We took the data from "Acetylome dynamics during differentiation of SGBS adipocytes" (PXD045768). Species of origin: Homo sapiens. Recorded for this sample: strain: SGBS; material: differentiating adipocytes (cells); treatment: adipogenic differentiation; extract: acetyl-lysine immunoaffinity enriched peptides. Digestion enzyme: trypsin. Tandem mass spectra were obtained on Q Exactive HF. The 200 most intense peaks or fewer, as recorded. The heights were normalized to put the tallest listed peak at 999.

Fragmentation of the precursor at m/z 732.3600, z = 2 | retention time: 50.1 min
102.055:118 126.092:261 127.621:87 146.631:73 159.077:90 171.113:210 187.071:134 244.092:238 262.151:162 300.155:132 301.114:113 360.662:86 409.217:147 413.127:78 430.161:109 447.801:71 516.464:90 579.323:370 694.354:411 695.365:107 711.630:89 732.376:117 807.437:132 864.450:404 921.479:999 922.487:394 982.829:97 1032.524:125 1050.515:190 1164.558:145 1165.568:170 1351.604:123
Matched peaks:
262.151 → y2
409.217 → y3
579.323 → y4
694.354 → y5
807.437 → y6
864.450 → y7
921.479 → y8
1050.515 → y9
1164.558 → y10
171.113 → b2
300.155 → b3
1032.524 → y9-H2O
159.077 → internal-GE-CO
187.071 → internal-GE
244.092 → internal-EN
301.114 → internal-GEN
102.055 → imm. E
126.092 → imm. K(ac)-NH3
922.487 → y8 13C
1165.568 → y10 13C
Proposed peptides: {"IGENEGGIDK(+42.01)FSR": "secure"}
Modified residues: acetylation on K10 | Elemental formula: C62H98N18O23 | Monoisotopic mass: 1462.7052 Da | Precursor mass error: +0.2 ppm | Bond coverage: 10 of 12 | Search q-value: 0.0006 | Organism: Homo sapiens